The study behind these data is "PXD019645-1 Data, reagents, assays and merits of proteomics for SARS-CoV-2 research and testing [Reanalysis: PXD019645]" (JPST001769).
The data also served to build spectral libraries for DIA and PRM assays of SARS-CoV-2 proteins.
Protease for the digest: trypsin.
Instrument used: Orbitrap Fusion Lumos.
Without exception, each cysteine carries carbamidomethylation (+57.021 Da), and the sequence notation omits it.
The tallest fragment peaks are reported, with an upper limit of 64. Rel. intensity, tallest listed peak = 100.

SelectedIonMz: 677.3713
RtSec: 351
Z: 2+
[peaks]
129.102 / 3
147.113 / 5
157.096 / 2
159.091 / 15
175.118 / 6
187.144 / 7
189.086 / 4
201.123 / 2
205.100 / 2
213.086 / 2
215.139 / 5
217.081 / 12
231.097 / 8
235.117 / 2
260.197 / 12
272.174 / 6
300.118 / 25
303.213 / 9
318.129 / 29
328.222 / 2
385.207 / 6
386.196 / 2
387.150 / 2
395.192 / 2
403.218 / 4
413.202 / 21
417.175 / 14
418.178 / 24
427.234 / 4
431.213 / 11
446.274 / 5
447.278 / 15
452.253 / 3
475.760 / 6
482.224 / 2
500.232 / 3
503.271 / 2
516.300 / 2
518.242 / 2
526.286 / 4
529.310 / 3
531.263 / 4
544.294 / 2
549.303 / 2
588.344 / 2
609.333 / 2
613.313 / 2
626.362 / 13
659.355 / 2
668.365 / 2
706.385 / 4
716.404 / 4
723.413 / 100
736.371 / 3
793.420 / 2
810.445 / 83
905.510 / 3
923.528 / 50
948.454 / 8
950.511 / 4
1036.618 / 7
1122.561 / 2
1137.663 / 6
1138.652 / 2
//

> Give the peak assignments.
y1 175.118; y2 303.213; y4 529.310; y5 626.362; y6 723.413; y7 810.445; y8 923.528; y9 1036.618; y10 1137.663; b2 217.081; b3 318.129; b4 431.213; b5 544.294; y5-17 609.333; y6-17 706.385; y7-17 793.420; y8-18 905.510; b3-18 300.118; b4-18 413.202; b5-18 526.286; b6-18 613.313; a2 189.086; a4 403.218; a5 516.300; precursor-18^2 668.365; int(TI-28) 187.144; int(LS) 201.123; int(ET-18) 213.086; int(TI) 215.139; int(ET) 231.097; int(TIL) 328.222; int(PPPEK) 549.303

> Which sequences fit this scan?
{"SETILSPPPEKR": "99%"}

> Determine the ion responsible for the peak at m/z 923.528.
The peak at m/z 923.528 is y8: the last 8 residues (LSPPPEKR), charge 1+.

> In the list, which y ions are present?
y1, y2, y4, y5, y6, y7, y8, y9 and y10.